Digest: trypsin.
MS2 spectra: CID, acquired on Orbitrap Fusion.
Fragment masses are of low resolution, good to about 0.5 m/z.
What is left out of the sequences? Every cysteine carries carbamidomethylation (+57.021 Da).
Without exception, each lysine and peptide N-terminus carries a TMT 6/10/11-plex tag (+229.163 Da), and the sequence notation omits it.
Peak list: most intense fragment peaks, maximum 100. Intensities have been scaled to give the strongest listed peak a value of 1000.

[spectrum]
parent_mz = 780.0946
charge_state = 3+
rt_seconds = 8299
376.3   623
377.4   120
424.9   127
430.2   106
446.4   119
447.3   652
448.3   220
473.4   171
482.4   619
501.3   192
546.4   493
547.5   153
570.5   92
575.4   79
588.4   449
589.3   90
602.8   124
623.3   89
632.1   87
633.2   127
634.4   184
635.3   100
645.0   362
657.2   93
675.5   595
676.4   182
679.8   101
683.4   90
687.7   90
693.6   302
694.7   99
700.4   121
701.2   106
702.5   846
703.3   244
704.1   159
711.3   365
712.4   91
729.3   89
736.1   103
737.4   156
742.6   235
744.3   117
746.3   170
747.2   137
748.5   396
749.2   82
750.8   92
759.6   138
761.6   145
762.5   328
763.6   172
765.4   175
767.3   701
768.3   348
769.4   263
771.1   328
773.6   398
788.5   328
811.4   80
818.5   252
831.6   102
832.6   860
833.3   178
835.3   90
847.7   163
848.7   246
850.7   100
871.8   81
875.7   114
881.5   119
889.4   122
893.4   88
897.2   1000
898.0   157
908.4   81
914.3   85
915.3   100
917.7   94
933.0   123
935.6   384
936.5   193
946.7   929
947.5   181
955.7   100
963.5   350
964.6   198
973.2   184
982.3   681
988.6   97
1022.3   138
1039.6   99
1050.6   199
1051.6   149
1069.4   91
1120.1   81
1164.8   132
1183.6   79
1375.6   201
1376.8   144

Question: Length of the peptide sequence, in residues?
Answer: Residue count: 17.

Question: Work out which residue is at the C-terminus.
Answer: Lysine, written K.

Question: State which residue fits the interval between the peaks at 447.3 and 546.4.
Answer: Peak-to-peak difference 99.1; matches valine (V), residue mass 99.1.

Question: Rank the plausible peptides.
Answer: AEAPLHDPDLDFLEVAK
Assignment confidence: 99%

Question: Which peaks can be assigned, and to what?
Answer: y1 376.3, y1 M+1 377.4, b6^2 424.9, b2 430.2, y2 447.3, y2 M+1 448.3, b7^2 482.4, b3 501.3, y3 546.4, y3 M+1 547.5, b9^2 588.4, b10^2 645.0, y4 675.5, y4 M+1 676.4, a5 683.4, b11^2 702.5, b5 711.3, b5 M+1 712.4, y5 788.5, b13^2 832.6, b14^2 897.2, y6 935.6, y6 M+1 936.5, b15^2 946.7, b7 963.5, b7 M+1 964.6, b16-H2O^2 973.2, b16^2 982.3, y7 1050.6, y7 M+1 1051.6

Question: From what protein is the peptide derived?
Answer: Uncharacterized protein KIAA1671 (KIAA1671, Q9BY89), residues 333 to 349.